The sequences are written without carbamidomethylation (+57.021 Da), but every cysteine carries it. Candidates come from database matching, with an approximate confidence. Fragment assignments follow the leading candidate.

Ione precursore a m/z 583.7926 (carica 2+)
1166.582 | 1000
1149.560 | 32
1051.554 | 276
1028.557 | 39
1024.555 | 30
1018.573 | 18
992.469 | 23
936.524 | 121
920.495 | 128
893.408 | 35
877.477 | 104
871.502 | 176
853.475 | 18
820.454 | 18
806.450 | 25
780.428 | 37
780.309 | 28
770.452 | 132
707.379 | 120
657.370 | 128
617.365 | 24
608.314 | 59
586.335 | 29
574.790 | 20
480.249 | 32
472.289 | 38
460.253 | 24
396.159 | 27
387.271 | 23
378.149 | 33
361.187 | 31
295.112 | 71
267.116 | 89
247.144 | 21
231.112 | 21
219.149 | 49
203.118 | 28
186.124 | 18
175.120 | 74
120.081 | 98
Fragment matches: 175.120 -> y1 +R, 387.271 -> y3 +LV, 617.365 -> y5 +TE, 780.428 -> y6 +Y, 936.524 -> y7 +R, 1051.554 -> y8 +D, 780.309 -> b6, 893.408 -> b7 +L, 992.469 -> b8 +V, 460.253 -> y7-NH3^2, 574.790 -> parent-H2O^2, 1166.582 -> parent
Plausible peptides:
* DDRYTELVR (99%)
Formula: C49H79N15O18
Calculated monoisotopic mass: 1165.5728 Da
Mass error: -1.8 ppm
Backbone bonds with an ion: 7 of 8
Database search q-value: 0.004
Protein's organism: Trichoplusia ni
Peptide ends: one end was not made by the enzyme

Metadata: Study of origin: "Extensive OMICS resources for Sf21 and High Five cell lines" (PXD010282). Species in the dataset: Spodoptera frugiperda and Trichoplusia ni. Sample conditions: strain: High Five; material: cells; extract: tryptic peptides, high pH reversed-phase prefractionated; method: MaxQuant Andromeda peak list, HCD FTMS. Protein cleavage by trypsin. Processing: isotope clusters collapsed and converted to charge 1; other peaks left as measured.